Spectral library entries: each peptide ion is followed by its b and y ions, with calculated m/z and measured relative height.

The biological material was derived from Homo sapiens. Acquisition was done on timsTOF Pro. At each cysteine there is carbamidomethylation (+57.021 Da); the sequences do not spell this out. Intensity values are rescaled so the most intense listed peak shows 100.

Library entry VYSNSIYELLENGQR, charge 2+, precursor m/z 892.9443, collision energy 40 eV
1610.770 53 b14
1321.675 27 y11
1234.643 47 y10
1182.604 16 b10
1121.559 39 y9
1069.520 56 b9
958.495 60 y8
956.436 100 b8
829.453 88 y7
827.393 64 b7
716.369 55 y6
664.330 53 b6
603.284 61 y5
551.246 38 b5
474.242 57 y4
464.214 61 b4
360.199 28 y3
350.171 53 b3
263.139 81 b2

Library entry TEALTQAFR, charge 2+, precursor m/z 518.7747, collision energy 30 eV
935.495 21 y8
806.452 100 y7
735.415 45 y6
622.331 32 y5
521.283 32 y4
415.219 18 b4
393.224 20 y3
302.135 28 b3
231.098 17 b2

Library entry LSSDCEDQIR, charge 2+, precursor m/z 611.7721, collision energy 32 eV
1109.453 61 y9
1048.425 25 b9
1022.421 31 y8
935.389 97 y7
935.341 25 b8
820.362 100 y6
660.331 73 y5
531.289 64 y4
416.262 37 y3
403.182 39 b4

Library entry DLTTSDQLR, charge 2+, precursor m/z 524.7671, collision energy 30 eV
820.416 29 y7
719.368 33 y6
618.321 100 y5
531.289 69 y4
431.214 87 b4
416.262 80 y3

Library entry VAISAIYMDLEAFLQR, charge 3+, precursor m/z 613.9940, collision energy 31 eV
1285.625 6 y10
1122.561 38 y9
991.521 36 y8
964.481 32 b9
876.494 62 y7
849.454 43 b8
763.410 34 y6
634.367 100 y5
563.330 45 y4
416.262 79 y3

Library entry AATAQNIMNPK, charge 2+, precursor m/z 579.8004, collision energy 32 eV
1016.519 35 y9
915.472 33 y8
844.435 49 y7
716.376 100 y6
602.333 42 y5
557.268 54 b6
489.249 79 y4
443.225 54 b5
358.208 80 y3
244.166 73 y2
244.129 42 b3

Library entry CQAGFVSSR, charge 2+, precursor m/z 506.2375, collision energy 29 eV
851.437 31 y8
723.378 50 y7
652.341 100 y6
595.320 47 y5
564.224 62 b5
448.251 48 y4
360.134 84 b3

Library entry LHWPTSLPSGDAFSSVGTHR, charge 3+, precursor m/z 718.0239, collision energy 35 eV
1317.618 37 y13
1262.616 35 b12
1220.565 38 y12
1191.579 31 b11
1076.512 35 y10
961.485 58 y9
951.461 69 y18++
890.448 15 y8
858.421 81 y17++
835.446 44 b7
743.379 56 y7
722.362 41 b6
705.346 50 b13++
659.313 85 y13++
656.347 67 y6
610.786 84 y12++
569.315 34 y5
510.269 100 b9++
470.247 55 y4
437.230 85 b3
251.150 7 b2

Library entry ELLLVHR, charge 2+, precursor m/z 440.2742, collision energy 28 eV
750.498 37 y6
637.414 59 y5
524.330 100 y4
411.246 97 y3
312.178 41 y2
243.134 34 b2

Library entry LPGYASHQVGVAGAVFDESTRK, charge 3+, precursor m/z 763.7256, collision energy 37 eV
1435.754 24 y14
1279.664 31 y12
1237.632 7 b13
1180.611 29 b12
1180.596 23 y11
1109.574 62 b11
1109.559 38 y10
1088.543 46 y21++
1052.537 31 y9
1011.506 27 y19++
1010.505 29 b10
981.500 26 y8
953.484 29 b9
882.432 53 y7
854.416 32 b8
850.939 59 y16++
835.420 96 b17++
735.363 32 y6
726.357 29 b7
668.846 73 y13++
654.838 54 b14++
620.336 59 y5
619.320 49 b13++
590.809 100 b12++
590.801 69 y11++
555.283 12 y10++
502.266 42 b5
491.294 18 y4
491.254 61 y8++
477.246 74 b9++
441.719 61 y7++
404.262 29 y3

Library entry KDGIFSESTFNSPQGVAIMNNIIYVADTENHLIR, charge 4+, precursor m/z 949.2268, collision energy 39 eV
1443.759 27 y12
1313.601 39 b12
1241.150 55 y22++
1226.569 57 b11
1167.612 42 y10
1128.594 56 y20++
1112.526 52 b10
1100.083 80 y19++
1068.543 36 y9
1050.549 68 y18++
1015.030 59 y17++
997.506 62 y8
965.457 47 b9
958.488 94 y16++
892.968 100 y15++
883.423 45 b17++
882.479 63 y7
864.410 55 b8
847.905 98 b16++
798.370 79 b15++
778.925 92 y13++
777.378 49 b7
769.860 56 b14++
722.383 41 y12++
705.830 58 b13++
665.841 55 y11++
657.304 96 b12++
652.389 58 y5
534.775 80 y9++
244.129 68 b2

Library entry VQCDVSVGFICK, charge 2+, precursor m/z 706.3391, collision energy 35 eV
1312.602 30 y11
1184.544 44 y10
1105.535 26 b10
1024.513 61 y9
992.451 25 b9
909.486 42 y8
845.382 39 b8
810.418 100 y7
788.361 8 b7
723.386 71 y6
624.317 70 y5
602.260 26 b5
567.296 45 y4
503.192 49 b4
420.228 44 y3
388.165 68 b3
307.143 54 y2
228.134 68 b2

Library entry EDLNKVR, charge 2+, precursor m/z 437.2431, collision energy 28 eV
629.409 46 y5
516.325 100 y4
402.282 34 y3
274.187 41 y2
245.077 56 b2

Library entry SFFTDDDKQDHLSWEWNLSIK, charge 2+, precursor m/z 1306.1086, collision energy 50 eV
1449.628 83 b12
1275.673 54 y10
1075.557 100 y8
760.435 95 y6
574.356 95 y5